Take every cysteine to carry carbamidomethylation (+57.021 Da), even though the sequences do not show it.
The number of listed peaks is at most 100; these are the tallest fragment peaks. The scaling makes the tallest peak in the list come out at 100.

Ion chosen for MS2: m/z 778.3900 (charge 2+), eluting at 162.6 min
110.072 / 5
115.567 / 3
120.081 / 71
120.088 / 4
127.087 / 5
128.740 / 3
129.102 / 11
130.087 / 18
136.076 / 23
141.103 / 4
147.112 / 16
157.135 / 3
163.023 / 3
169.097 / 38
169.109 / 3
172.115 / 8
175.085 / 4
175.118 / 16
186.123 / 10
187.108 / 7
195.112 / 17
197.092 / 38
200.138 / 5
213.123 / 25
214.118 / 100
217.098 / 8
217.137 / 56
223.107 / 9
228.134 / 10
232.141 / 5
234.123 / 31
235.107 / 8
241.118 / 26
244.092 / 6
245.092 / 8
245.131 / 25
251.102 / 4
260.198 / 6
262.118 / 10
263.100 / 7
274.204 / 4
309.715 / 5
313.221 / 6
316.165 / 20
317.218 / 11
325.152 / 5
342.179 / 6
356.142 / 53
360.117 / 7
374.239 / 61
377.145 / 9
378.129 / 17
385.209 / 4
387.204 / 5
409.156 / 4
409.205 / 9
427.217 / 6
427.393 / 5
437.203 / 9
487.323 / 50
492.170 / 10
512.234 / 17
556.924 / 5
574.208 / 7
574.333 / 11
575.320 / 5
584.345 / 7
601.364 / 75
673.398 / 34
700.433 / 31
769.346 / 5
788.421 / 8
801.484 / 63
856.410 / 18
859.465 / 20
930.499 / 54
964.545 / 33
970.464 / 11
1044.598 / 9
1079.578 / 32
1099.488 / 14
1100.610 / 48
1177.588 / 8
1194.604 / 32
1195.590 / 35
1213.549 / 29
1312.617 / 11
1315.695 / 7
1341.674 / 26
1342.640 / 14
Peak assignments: 147.11 -> y1+, 260.20 -> y2+, 317.22 -> y3+, 374.24 -> y4+, 487.32 -> y5+, 601.36 -> y6+, 700.43 -> y7+, 801.48 -> y8+, 964.55 -> y9+, 1079.58 -> y10+, 1194.60 -> y11+, 1341.67 -> y12+, 214.12 -> b2+, 129.10 -> y1-H2O+, 130.09 -> y1-NH3+, 584.35 -> y6-NH3+, 1177.59 -> y11-NH3+, 197.09 -> b2-NH3+, 574.21 -> b5-NH3+, 186.12 -> a2+, 200.14 -> int NL-CO, 228.13 -> int NL, 234.12 -> int NF-CO, 235.11 -> int FD-CO, 262.12 -> int NF, 263.10 -> int FD, 342.18 -> int NLGG, 377.15 -> int NFD, 378.13 -> int FDD, 492.17 -> int NFDD, 120.08 -> imm F, 136.08 -> imm Y
Peptide call: VNFDDYTVNLGGLK selected as M+1 - strong, 90%
Modified residues: none | Chemical formula: C70H107N17O23 | Share of listed intensity explained: 51% | Bonds covered: 12 of 13 | Protein: Glutamine--fructose-6-phosphate aminotransferase [isomerizing] 1 (GFPT1, Q06210) | Species: Homo sapiens | Order taken from the database: V1-N2

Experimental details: The specimen is from Homo sapiens. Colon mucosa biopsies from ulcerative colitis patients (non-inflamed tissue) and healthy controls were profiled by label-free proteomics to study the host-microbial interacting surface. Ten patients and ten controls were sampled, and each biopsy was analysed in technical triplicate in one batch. Sample conditions: material: colon mucosa biopsy (sigmoid); clinical group: healthy control; method: nanoLC C18, Q Exactive Plus, positive DDA, label-free. The digestion used trypsin. For these spectra the fragmentation method was HCD.